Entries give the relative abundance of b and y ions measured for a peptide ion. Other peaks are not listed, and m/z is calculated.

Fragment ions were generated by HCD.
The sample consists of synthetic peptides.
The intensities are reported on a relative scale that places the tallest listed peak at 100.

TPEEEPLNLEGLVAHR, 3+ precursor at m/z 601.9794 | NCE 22
175.119 11 y1
199.108 22 b2
241.645 9 y4++
298.187 7 y5++
312.178 11 y2
326.698 24 y6++
328.150 13 b3
383.215 47 y3
391.219 11 y7++
447.761 22 y8++
457.193 11 b4
482.283 53 y4
504.783 15 y9++
586.235 27 b5
595.367 15 y5
609.851 67 y11++
652.389 100 y6
674.373 27 y12++
683.288 7 b6
738.894 36 y13++
781.432 45 y7
796.372 22 b7
803.415 65 y14++
815.410 7 b15++
851.942 9 y15++
894.516 11 y8
910.415 58 b8
1008.559 4 y9
1023.499 15 b9
1152.542 5 b10
1209.563 27 b11
1322.647 7 b12

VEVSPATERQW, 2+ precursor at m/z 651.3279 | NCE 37
205.097 2 y1
229.118 91 b2
328.187 10 b3
333.156 1 y2
415.219 3 b4
444.222 16 y7++
487.738 2 y8++
489.257 9 y3
618.299 7 y4
719.347 23 y5
790.384 25 y6
887.437 100 y7
974.469 59 y8
1073.537 36 y9
1202.580 5 y10

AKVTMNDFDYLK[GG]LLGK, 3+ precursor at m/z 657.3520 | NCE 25
147.113 19 y1
200.139 46 b2
204.134 100 y2
299.208 22 b3
317.218 34 y3
336.724 5 y5++
380.687 4 b7++
393.266 16 y6++
400.255 8 b4
430.302 46 y4
454.221 2 b8++
474.797 30 y7++
511.734 12 b9++
531.296 11 b5
532.311 11 y8++
593.266 4 b10++
605.845 11 y9++
663.359 3 y10++
672.440 88 y5
720.380 9 y11++
760.366 36 b7
770.877 12 b12++
785.524 45 y6
785.900 13 y12++
827.419 16 b13++
836.424 23 y13++
883.961 17 b14++
885.958 44 y14++
907.434 7 b8
912.472 4 b15++
948.588 30 y7
1022.461 40 b9
1063.615 29 y8
1185.525 20 b10
1210.683 4 y9
1298.609 11 b11
1325.710 3 y10
1439.753 3 y11

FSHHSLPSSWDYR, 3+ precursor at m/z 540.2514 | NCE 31
175.119 15 y1
235.108 8 b2
298.632 9 b5++
338.182 100 y2
355.174 15 b6++
372.167 8 b3
403.701 7 b7++
447.217 6 b8++
453.209 24 y3
455.706 60 y7++
509.226 13 b4
596.258 26 b5
639.289 28 y4
709.342 41 b6
726.321 54 y5
813.353 62 y6
910.405 61 y7
980.458 2 b9

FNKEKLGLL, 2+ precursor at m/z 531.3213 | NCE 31
132.102 33 y1
245.186 21 y2
262.119 47 b2
400.766 43 y7++
415.292 5 y4
457.787 70 y8++
465.774 21 b8++
519.256 12 b4
543.386 31 y5
672.429 72 y6
760.435 12 b6
800.524 100 y7
817.457 13 b7
914.567 20 y8

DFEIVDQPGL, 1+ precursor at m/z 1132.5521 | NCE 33
189.123 7 y2
263.103 34 b2
286.176 31 y3
392.145 100 b3
414.235 2 y4
505.229 26 b4
604.298 5 b5
719.325 1 b6

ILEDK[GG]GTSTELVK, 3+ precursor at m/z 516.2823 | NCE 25
147.113 14 y1
227.175 44 b2
246.181 8 y2
338.697 3 y6++
356.218 4 b3
357.195 3 b5++
359.265 7 y3
385.706 1 b6++
389.221 2 y7++
436.230 3 b7++
471.245 4 b4
488.308 6 y4
538.801 20 y9++
589.356 13 y5
596.314 23 y10++
651.333 2 b11++
660.836 66 y11++
676.388 39 y6
713.383 2 b5
717.378 100 y12++
770.404 3 b6
777.435 12 y7
834.457 38 y8
1188.574 2 b10
1191.622 3 y10

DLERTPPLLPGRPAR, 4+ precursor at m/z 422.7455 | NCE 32
175.119 9 y1
218.466 4 y6+++
229.118 7 b2
257.635 1 b4++
278.669 3 y5++
308.158 3 b5++
326.207 4 y9+++
327.196 83 y6++
343.209 6 y3
356.685 7 b6++
358.557 8 y10+++
383.738 31 y7++
405.211 5 b7++
440.280 27 y8++
444.274 9 y12+++
487.288 61 y13+++
488.806 100 y9++
514.262 10 b4
524.983 5 y14+++
537.333 12 y10++
556.331 1 y5
587.856 3 y11++
615.310 22 b5
653.384 11 y6
766.468 2 y7
922.499 7 b8

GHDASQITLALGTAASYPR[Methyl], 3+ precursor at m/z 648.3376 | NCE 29
189.135 4 y1
195.088 8 b2
286.187 14 y2
310.115 3 b3
381.152 3 b4
390.206 4 y7++
405.691 23 b8++
449.251 20 y3
462.233 20 b9++
497.751 31 b10++
510.777 4 y10++
536.283 37 y4
554.293 10 b11++
596.242 13 b6
607.320 79 y5
678.357 31 y6
709.326 19 b7
747.881 28 b16++
779.405 36 y7
810.374 23 b8
836.426 100 y8
923.458 15 b9
949.510 25 y9
994.495 52 b10
1020.547 13 y10
1107.579 3 b11
1164.601 3 b12

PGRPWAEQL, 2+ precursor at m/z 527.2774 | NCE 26
132.102 10 y1
260.160 15 y2
311.183 15 b3
333.180 4 b6++
389.203 2 y3
397.701 26 b7++
460.240 2 y4
461.730 100 b8++
594.315 10 b5
665.352 26 b6
743.372 7 y6
794.394 66 b7
922.453 20 b8
956.495 6 y8

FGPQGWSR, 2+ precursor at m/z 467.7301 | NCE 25
175.119 1 y1
205.097 6 b2
262.151 3 y2
365.685 100 y6++
394.196 20 y7++
430.208 3 b4
448.230 4 y3
505.252 23 y4
633.310 7 y5
730.363 13 y6
787.385 13 y7